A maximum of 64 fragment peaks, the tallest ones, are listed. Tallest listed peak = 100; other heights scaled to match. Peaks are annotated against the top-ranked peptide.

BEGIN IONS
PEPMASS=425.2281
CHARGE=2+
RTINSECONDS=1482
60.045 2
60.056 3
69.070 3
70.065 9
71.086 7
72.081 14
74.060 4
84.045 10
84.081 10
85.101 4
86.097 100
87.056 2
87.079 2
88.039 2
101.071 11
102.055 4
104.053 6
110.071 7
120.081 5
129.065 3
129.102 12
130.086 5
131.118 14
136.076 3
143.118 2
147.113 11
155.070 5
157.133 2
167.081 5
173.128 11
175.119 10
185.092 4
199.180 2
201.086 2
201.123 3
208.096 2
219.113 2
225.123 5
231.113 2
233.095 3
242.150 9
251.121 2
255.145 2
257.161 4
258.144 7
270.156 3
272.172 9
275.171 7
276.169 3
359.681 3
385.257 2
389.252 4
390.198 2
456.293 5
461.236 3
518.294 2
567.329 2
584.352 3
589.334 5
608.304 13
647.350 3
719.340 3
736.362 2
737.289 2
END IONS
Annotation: 147.113 -> y1; 275.171 -> y2; 390.198 -> y3; 461.236 -> y4; 608.304 -> y5; 736.362 -> y6; 242.150 -> b2; 129.102 -> y1-H2O; 130.086 -> y1-NH3; 257.161 -> y2-H2O; 258.144 -> y2-NH3; 719.340 -> y6-NH3; 359.681 -> y6-H2O++; 225.123 -> b2-NH3; 219.113 -> FA internal; 84.045 -> Imm-Q-NH3; 84.081 -> Imm-K-NH3; 86.097 -> Imm-L/I; 88.039 -> Imm-D; 101.071 -> Imm-Q; 120.081 -> Imm-F
Candidate: IQFADQK
Match probability: 99%
Elemental formula: C38H60N10O12 | Monoisotopic mass: 848.4392 Da | Explained intensity: 55% | Taxon: Mus musculus | Precursor neutral mass: 848.442 Da | Residues whose order the peaks leave open: none

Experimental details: The analysed material came from Mus musculus. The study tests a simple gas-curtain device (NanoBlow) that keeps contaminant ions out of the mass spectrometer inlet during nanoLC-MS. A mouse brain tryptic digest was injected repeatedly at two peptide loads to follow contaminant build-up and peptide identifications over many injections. The sample: material: brain tryptic digest; dose: 100 ng peptide injected. The protease used was trypsin. Instrument: Q Exactive, HCD.